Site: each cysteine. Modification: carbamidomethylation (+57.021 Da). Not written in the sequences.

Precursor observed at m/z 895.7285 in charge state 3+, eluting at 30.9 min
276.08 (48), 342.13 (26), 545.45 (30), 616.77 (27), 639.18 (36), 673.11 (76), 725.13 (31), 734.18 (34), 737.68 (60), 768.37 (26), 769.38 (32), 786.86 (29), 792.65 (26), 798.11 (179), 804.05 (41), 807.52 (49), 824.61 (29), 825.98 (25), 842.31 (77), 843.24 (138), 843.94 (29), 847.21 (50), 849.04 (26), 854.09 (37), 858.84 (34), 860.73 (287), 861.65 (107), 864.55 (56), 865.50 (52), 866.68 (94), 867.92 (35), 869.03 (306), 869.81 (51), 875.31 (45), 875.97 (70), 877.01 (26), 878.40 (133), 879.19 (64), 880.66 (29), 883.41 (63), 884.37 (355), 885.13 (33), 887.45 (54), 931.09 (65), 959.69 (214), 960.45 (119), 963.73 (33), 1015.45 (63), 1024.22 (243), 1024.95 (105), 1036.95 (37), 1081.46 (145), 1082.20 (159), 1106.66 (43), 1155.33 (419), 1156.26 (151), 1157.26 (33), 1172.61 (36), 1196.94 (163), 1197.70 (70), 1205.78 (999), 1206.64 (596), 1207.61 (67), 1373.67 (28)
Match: FQTFDEGECVQIMHVGPYADEGR
Estimated probability: 0.99
Calculated monoisotopic mass: 2684.1635 Da
Mass error: +0.0 ppm
Bonds covered: 8 of 22
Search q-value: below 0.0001
Taxon: Eubacterium limosum
Observed mass: 2684.164 Da
Stretches of unproven order: F1-Q2, G7-E8, C9-Q11, I12-V15, G16-R23
Explained peaks: {"864.55": "y8", "673.11": "y12++", "866.68": "y15++", "959.69": "y17++", "1024.22": "y18++", "1081.46": "y19++", "1155.33": "y20++", "1205.78": "y21++", "276.08": "b2", "639.18": "b5", "768.37": "b6", "798.11": "y21-H2O+++", "1196.94": "y21-H2O++ or y21-NH3++"}

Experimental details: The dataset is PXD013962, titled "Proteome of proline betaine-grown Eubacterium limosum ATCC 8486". Source organism: Eubacterium limosum. The sample: strain: ATCC 8486; material: cells; medium: defined medium with 50 mM proline betaine; treatment: growth substrate proline betaine. The digesting enzyme was trypsin. Instrument: Orbitrap Fusion. Low-resolution MS/MS; allow 0.5 m/z on fragment masses.